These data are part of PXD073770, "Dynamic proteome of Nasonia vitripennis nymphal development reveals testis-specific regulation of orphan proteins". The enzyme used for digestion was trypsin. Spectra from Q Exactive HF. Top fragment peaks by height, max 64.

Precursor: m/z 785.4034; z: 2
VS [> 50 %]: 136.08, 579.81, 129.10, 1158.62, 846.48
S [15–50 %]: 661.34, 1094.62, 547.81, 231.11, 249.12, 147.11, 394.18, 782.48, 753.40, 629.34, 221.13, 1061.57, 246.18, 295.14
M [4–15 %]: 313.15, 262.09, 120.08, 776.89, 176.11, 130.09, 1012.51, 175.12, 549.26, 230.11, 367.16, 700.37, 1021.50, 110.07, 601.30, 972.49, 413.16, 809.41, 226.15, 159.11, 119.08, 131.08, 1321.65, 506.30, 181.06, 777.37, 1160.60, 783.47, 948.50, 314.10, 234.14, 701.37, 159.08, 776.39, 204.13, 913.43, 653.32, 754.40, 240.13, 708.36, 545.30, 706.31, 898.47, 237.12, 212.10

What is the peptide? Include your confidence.
FTYPSQPKDM(ox)IVK
Confidence: confident

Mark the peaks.
y1	147.11
y2	246.18
y4	506.30
y7	846.48
y9	1061.57
y10	1158.62
y10^2	579.81
y11^2	661.34
b2	249.12
y1-H2O	129.10
y1-NH3	130.09
y7-CH4SO	782.48
y10-CH4SO	1094.62
y10-CH4SO^2	547.81
y11-CH4SO^2	629.34
b2-H2O	231.11
b3-H2O	394.18
b6-H2O	706.31
a2	221.13
precursor-CH4SO^2	753.40
precursor-NH3^2	776.89
internal PK	226.15
internal PSQ-H2O	295.14
internal PSQ	313.15
internal PKDM(ox)I	601.30
internal PSQPKD	653.32
internal PKDM(ox)IV	700.37
immonium F	120.08
immonium Y	136.08

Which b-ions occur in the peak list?
b2.

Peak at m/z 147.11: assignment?
At m/z 147.11 the ion is y1, which denotes the last residue (K), charge 1+.

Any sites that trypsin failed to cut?
1, C-terminal to K8.